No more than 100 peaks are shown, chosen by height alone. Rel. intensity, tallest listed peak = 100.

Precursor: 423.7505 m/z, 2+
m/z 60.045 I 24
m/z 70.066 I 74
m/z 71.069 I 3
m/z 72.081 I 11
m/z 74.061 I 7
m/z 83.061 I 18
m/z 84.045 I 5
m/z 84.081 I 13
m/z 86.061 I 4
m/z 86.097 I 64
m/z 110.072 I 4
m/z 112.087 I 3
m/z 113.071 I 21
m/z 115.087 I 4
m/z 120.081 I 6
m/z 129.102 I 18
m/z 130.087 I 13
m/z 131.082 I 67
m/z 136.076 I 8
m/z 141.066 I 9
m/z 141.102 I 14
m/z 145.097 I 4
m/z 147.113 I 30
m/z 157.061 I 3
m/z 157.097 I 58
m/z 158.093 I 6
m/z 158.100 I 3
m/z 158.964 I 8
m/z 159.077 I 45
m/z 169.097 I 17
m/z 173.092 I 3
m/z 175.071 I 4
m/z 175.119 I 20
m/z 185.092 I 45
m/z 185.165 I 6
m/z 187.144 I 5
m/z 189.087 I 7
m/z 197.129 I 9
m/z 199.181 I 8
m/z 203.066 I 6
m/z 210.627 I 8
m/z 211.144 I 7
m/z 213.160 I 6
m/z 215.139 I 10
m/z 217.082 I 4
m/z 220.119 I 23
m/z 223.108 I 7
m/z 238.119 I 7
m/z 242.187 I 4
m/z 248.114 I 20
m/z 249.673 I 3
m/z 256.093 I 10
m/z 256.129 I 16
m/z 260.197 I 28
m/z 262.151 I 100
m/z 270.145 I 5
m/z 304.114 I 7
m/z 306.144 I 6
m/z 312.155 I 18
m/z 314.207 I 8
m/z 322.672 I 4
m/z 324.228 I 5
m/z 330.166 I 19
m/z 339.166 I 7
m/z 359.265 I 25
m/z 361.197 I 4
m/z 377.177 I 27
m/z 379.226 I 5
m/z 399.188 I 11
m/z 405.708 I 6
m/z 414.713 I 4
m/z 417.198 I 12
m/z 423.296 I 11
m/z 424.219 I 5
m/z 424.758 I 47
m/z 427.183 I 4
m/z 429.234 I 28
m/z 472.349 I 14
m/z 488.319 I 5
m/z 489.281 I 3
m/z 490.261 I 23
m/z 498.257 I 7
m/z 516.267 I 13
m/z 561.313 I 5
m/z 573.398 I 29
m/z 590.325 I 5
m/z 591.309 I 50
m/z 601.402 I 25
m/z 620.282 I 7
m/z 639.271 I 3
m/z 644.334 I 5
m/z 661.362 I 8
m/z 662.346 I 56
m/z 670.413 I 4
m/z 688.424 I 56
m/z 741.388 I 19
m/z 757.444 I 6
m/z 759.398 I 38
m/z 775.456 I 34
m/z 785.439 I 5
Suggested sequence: ASDTIVIK
Match confidence: 99%
Modified residues: none
Molecular formula: C37H67N9O13
Calculated monoisotopic mass: 845.4858 Da
Intensity explained: 38%
Cleavages seen: 7 of 7
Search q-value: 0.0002
Stretches of unproven order: none
Annotated peaks:
147.113 → y1
260.197 → y2
359.265 → y3
472.349 → y4
573.398 → y5
688.424 → y6
775.456 → y7
159.077 → b2
129.102 → y1-H2O
130.087 → y1-NH3
242.187 → y2-H2O
670.413 → y6-H2O
757.444 → y7-H2O
379.226 → y7-H2O++
141.066 → b2-H2O
256.093 → b3-H2O
131.082 → a2
304.114 → int SDT
312.155 → int DTI-H2O
314.207 → int TIV
330.166 → int DTI
417.198 → int SDTI
429.234 → int DTIV
60.045 → immonium S
72.081 → immonium V
74.061 → immonium T
84.081 → immonium K-NH3
86.097 → immonium L/I

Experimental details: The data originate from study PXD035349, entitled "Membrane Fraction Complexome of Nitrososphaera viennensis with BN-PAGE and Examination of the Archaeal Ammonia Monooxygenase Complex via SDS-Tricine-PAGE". This sample is of Nitrososphaera viennensis EN76 origin. Sample conditions: strain: EN76; material: membrane fraction; medium: freshwater medium with ammonium chloride and pyruvate; setting: continuous bioreactor culture; extract: n-dodecyl-beta-D-maltoside solubilised membrane proteins, gel bands. The digestion used trypsin. The peptides were measured on Q Exactive HF. Note that fragments of known charge are reported as if singly charged.